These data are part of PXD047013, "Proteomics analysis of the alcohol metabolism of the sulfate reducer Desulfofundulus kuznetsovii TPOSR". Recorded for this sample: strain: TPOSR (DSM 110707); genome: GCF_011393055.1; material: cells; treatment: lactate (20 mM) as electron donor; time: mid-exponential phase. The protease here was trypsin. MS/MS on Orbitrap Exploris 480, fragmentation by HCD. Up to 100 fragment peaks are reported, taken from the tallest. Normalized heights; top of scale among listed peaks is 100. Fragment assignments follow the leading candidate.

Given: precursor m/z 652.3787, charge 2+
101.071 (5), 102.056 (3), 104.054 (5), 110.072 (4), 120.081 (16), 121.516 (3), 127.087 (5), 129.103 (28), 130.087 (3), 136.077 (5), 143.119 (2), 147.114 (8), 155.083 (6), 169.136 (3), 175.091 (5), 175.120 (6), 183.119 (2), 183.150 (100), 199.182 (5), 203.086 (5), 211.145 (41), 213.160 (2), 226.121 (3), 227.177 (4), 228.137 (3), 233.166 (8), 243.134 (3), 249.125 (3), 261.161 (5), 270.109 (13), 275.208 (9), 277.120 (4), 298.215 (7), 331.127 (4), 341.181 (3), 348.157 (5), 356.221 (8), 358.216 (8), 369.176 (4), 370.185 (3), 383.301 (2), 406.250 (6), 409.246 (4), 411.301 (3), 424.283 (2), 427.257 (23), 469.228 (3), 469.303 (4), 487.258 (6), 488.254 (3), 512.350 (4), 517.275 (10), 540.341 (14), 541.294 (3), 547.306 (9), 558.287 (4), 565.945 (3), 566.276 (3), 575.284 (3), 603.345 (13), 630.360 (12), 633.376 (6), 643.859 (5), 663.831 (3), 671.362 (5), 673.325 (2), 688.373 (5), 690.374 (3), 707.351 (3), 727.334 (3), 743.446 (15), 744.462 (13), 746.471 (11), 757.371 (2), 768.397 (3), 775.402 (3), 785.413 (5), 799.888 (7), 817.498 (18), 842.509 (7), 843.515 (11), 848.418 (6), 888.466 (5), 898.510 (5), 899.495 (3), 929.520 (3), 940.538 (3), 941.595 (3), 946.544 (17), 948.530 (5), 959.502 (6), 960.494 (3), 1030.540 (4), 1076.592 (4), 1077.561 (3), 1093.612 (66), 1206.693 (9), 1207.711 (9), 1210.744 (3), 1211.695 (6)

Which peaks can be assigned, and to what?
{"147.114": "y1 +K", "275.208": "y2 +K", "406.250": "y3 +M", "633.376": "y5 +NI", "746.471": "y6 +L", "817.498": "y7 +A", "409.246": "y7 2+", "946.544": "y8 +E", "1093.612": "y9 +F", "547.306": "y9 2+", "1206.693": "y10 +I", "211.145": "b2 +PI", "358.216": "b3 +F", "487.258": "b4 +E", "558.287": "b5 +A", "785.413": "b7 +LN", "898.510": "b8 +I", "129.103": "y1-H2O", "130.087": "y1-NH3", "929.520": "y8-NH3", "1076.592": "y9-NH3", "768.397": "b7-NH3", "183.150": "a2", "643.859": "prec-NH3 2+", "228.137": "internal LN", "233.166": "internal IF-CO", "249.125": "internal FE-CO", "261.161": "internal IF", "277.120": "internal FE", "348.157": "internal FEA", "102.056": "Imm-E", "104.054": "Imm-M", "120.081": "Imm-F"}

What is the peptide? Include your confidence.
PIFEALNIMKK
P(correct): 0.99

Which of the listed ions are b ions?
b2, b3, b4, b5, b7 and b8.

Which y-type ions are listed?
y1, y2, y3, y5, y6, y7, y8, y9 and y10.